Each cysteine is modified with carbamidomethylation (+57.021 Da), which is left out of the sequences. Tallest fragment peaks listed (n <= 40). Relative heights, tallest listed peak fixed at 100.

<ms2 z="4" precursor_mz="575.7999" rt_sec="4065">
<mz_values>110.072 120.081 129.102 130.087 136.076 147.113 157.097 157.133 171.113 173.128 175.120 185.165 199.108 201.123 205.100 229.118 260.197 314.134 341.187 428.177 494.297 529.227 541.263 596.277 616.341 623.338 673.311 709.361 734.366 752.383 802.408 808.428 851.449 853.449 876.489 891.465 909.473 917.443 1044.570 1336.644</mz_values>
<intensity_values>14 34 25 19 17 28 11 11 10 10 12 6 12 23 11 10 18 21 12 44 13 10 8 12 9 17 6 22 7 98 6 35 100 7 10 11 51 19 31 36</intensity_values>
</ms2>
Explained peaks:
147.113 y(1)
260.197 y(2)
494.297 y(4)
623.338 y(5)
752.383 y(6)
851.449 y(7)
596.277 b(5)
709.361 b(6)
808.428 b(7)
909.473 b(8)
1336.644 b(12)
129.102 y(1)-H2O
130.087 y(1)-NH3
734.366 y(6)-H2O
891.465 b(8)-H2O
171.113 TP-CO internal
173.128 VT-CO internal
199.108 TP internal
201.123 VT internal
229.118 DI internal
314.134 PTD internal
428.177 PTDN internal
541.263 PTDNI internal
110.072 imm H
120.081 imm F
Top hit: KHTNDIVTPTDNIVEESFIK, 0.99
Elemental formula: C101H162N26O35
Monoisotopic mass: 2299.1696 Da
Precursor mass error: +0.4 ppm
Matched intensity: 79%
Backbone bonds with an ion: 11 of 19
From protein: inositol-phosphate phosphatase (Dmel\CG9389, Q9VP62)
Position in protein: 308-327
Observed mass: 2299.170 Da

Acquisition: Material from Drosophila melanogaster was analysed. The sample: strain: w1118; material: sperm from seminal vesicles; time: 7 days old; medium: cornmeal medium. Peptides were generated by digestion with trypsin. Spectrometer: Q Exactive.